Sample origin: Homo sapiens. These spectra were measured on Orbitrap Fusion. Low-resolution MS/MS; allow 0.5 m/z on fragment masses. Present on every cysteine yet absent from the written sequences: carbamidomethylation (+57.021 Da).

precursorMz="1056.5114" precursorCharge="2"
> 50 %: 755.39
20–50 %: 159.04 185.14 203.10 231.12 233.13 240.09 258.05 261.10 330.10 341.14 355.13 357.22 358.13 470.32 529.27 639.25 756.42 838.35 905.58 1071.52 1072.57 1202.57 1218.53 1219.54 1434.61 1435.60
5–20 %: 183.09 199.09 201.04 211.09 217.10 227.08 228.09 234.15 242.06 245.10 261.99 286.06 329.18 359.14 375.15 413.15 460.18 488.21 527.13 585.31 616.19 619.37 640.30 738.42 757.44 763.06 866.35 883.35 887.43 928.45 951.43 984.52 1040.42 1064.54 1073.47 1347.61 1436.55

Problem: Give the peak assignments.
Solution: 529.27 y4, 755.39 y6 +PE, 883.35 y7 +Q, 984.52 y8 +T, 1071.52 y9 +S, 1218.53 y10 +F, 1347.61 y11 +E, 1434.61 y12 +S, 261.10 b2 +FL, 738.42 y6-NH3, 330.10 b3-H2O, 233.13 a2, 866.35 a8 or y7-NH3, 159.04 W immonium, 756.42 y6 isotope, 1072.57 y9 isotope, 1219.54 y10 isotope, 1435.60 y12 isotope

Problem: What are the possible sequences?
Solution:
1) FLSGSWSEFSTQPENFLK[Label:13C(6)15N(2)] | almost certain

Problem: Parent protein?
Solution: Telomerase Cajal body protein 1 (WRAP53, Q9BUR4), residues 156 to 173.

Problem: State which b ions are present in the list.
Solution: b2.

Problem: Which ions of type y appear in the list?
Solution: y4, y6, y7, y8, y9, y10, y11 and y12.